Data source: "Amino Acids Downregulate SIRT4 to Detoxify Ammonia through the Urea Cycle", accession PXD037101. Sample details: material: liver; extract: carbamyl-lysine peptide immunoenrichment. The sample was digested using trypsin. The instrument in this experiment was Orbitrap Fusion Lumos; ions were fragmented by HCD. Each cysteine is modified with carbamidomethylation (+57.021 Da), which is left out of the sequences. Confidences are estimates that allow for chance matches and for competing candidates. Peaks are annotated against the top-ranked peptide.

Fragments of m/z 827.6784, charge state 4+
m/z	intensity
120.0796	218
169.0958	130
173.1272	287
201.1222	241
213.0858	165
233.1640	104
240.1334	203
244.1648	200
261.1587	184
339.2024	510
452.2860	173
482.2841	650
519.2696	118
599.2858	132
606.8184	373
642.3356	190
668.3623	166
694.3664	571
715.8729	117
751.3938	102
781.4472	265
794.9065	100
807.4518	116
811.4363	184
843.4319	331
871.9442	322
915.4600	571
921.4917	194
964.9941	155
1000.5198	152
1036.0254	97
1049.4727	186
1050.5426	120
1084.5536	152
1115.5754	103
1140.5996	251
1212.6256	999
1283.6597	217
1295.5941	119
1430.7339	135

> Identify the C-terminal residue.
R, that is, arginine.

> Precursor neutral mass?
It comes to 3306.684 Da, via (m/z − 1.00728) × 4.

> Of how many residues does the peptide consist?
It contains 32 residues.

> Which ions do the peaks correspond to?
m/z 482.2841: y4
m/z 694.3664: y6
m/z 807.4518: y7
m/z 921.4917: y8
m/z 1115.5754: y10
m/z 1212.6256: y11
m/z 606.8184: y11++
m/z 1283.6597: y12
m/z 642.3356: y12++
m/z 1430.7339: y13
m/z 715.8729: y13++
m/z 751.3938: y14++
m/z 794.9065: y15++
m/z 843.4319: y16++
m/z 871.9442: y17++
m/z 915.4600: y18++
m/z 964.9941: y19++
m/z 1000.5198: y20++
m/z 1036.0254: y21++
m/z 1084.5536: y22++
m/z 201.1222: b2
m/z 668.3623: b6
m/z 781.4472: b7
m/z 1140.5996: b10
m/z 173.1272: a2
m/z 169.0958: internal-PA
m/z 213.0858: internal-PD
m/z 240.1334: internal-PAA
m/z 339.2024: internal-PLQ
m/z 452.2860: internal-PLQL
m/z 519.2696: internal-PGHNI
m/z 599.2858: internal-PDFPAA
m/z 120.0796: imm(F)

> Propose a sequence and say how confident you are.
SLEPLQLPDFPAAVSGPSAFAPGHNIPDHGLR (prob. 0.99)

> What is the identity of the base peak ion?
The peak at m/z 1212.6256 is the ion y11, which here means the last 11 residues (PGHNIPDHGLR), charge 1+.